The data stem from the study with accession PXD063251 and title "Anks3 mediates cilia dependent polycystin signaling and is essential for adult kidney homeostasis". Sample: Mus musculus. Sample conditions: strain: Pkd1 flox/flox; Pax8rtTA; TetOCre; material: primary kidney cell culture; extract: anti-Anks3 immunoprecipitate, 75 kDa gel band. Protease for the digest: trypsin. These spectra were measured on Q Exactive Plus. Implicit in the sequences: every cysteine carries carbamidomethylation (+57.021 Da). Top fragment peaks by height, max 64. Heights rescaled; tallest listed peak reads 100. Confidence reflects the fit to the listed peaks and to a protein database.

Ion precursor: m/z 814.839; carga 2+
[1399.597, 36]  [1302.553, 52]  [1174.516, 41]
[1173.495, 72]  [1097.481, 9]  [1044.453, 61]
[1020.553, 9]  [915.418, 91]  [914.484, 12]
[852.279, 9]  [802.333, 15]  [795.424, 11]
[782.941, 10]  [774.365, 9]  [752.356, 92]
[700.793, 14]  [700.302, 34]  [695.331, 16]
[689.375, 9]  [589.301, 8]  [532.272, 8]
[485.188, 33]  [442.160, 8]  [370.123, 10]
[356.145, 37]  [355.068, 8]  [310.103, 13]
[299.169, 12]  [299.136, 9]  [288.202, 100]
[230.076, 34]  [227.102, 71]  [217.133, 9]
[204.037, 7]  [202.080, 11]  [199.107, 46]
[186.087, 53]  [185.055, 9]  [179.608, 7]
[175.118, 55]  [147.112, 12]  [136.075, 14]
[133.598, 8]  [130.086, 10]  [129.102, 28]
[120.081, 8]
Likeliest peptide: DNPEEEYGYEDLR [confident]
Modified residues: none
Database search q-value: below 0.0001
Protein: HBS1-like protein (Hbs1l, Q69ZS7)
Residues: 46-58
Order not fixed by the main ion series: D1-N2, E10-D11
Fragment assignments:
[1399.597, 36](y11+)  [1302.553, 52](y10+)  [1174.516, 41](unassigned)
[1173.495, 72](y9+)  [1097.481, 9](unassigned)  [1044.453, 61](y8+)
[1020.553, 9](unassigned)  [915.418, 91](y7+)  [914.484, 12](unassigned)
[852.279, 9](unassigned)  [802.333, 15](unassigned)  [795.424, 11](unassigned)
[782.941, 10](unassigned)  [774.365, 9](unassigned)  [752.356, 92](y6+)
[700.793, 14](unassigned)  [700.302, 34](y11++)  [695.331, 16](y5+)
[689.375, 9](unassigned)  [589.301, 8](unassigned)  [532.272, 8](y4+)
[485.188, 33](int(PEEE))  [442.160, 8](unassigned)  [370.123, 10](unassigned)
[356.145, 37](int(PEE))  [355.068, 8](unassigned)  [310.103, 13](b3-NH3+)
[299.169, 12](unassigned)  [299.136, 9](a3+)  [288.202, 100](y2+)
[230.076, 34](b2+)  [227.102, 71](int(PE))  [217.133, 9](unassigned)
[204.037, 7](unassigned)  [202.080, 11](a2+)  [199.107, 46](int(PE-CO))
[186.087, 53](unassigned)  [185.055, 9](unassigned)  [179.608, 7](unassigned)
[175.118, 55](y1+)  [147.112, 12](unassigned)  [136.075, 14](imm. Y)
[133.598, 8](unassigned)  [130.086, 10](unassigned)  [129.102, 28](unassigned)
[120.081, 8](unassigned)